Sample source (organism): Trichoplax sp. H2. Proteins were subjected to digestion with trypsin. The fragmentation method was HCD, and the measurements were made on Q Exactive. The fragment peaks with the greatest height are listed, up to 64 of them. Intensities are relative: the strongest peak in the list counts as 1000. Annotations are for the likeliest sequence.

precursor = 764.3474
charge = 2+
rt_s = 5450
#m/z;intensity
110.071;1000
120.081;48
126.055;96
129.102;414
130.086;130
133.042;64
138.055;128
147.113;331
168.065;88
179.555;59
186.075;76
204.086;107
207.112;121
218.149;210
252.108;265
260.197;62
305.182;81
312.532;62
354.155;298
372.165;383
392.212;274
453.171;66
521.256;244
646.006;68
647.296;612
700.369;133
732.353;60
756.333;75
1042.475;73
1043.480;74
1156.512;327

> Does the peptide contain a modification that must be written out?
Yes, modified as follows: carbamidomethylation on C5.

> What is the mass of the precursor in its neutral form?
1526.680 Da, calculated as (m/z − 1.00728) × 2.

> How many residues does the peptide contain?
Peptide length = 13 residues.

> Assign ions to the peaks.
  110.071 imm H
  120.081 imm F
  129.102 y1-H2O+
  130.086 y1-NH3+
  133.042 imm C(cam)
  147.113 y1+
  207.112 a2+
  218.149 y2+
  252.108 int(HN)
  305.182 y3+
  354.155 b3-H2O+
  372.165 b3+
  392.212 y4+
  521.256 y5+
  647.296 y11++
  1042.475 y9+
  1043.480 y9+ isotope
  1156.512 y10+

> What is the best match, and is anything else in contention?
SFHNC[Carbamidomethyl]TFLESSAK (0.99)

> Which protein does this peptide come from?
small monomeric GTPase (TRIADDRAFT_55369, B3RUQ0, Trichoplax adhaerens), residues 137 to 149.